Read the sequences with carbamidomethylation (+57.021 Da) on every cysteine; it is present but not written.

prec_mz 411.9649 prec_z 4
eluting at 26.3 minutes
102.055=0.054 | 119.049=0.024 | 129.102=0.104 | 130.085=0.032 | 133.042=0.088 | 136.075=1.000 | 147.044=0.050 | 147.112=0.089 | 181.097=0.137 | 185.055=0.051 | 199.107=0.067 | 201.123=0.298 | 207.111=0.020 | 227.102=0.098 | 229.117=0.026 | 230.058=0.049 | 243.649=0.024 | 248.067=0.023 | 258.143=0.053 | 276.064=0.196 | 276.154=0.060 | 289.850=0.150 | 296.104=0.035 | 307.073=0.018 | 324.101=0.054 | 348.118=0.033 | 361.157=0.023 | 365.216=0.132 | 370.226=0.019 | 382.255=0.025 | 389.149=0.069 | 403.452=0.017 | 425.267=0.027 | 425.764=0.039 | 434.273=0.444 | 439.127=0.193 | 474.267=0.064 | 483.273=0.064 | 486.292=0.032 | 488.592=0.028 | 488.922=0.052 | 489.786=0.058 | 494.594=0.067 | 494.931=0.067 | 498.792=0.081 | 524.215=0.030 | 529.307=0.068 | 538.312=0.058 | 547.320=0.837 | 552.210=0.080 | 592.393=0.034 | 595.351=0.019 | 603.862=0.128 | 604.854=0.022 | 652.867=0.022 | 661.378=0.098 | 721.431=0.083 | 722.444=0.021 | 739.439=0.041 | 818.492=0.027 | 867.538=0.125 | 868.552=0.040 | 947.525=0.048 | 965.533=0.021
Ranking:
1. YCDLPEPRKPLEK (0.99)
Elemental formula: C73H117N19O22S
Organism: Homo sapiens
Neutral mass: 1643.830 Da
Order not shown by the fragments: P7-K9, P10-L11
Fragment assignments: 147.112 [y1] | 276.154 [y2] | 486.292 [y4] | 243.649 [y4++] | 867.538 [y7] | 434.273 [y7++] | 289.850 [y7+++] | 498.792 [y8++] | 547.320 [y9++] | 365.216 [y9+++] | 603.862 [y10++] | 661.378 [y11++] | 494.594 [y12+++] | 324.101 [b2] | 439.127 [b3] | 552.210 [b4] | 129.102 [y1-H2O] | 130.085 [y1-NH3] | 258.143 [y2-H2O] | 425.267 [y7-H2O++] | 425.764 [y7-NH3++] | 489.786 [y8-H2O++] | 538.312 [y9-H2O++] | 595.351 [y10-NH3++] | 652.867 [y11-NH3++] | 296.104 [a2] | 524.215 [a4] | 199.107 [internal PE-CO] | 201.123 [internal DL-CO] | 227.102 [internal PE] | 229.117 [internal DL] | 248.067 [internal CD-CO] | 276.064 [internal CD] | 382.255 [internal PRK] | 389.149 [internal CDL] | 592.393 [internal PRKPL] | 721.431 [internal PRKPLE] | 102.055 [immonium E] | 133.042 [immonium C(cam)] | 136.075 [immonium Y] | 494.931 [y12+++ iso1]

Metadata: The sample was prepared from Homo sapiens. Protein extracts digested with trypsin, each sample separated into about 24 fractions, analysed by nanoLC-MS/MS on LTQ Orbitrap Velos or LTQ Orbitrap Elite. Fragmented using HCD.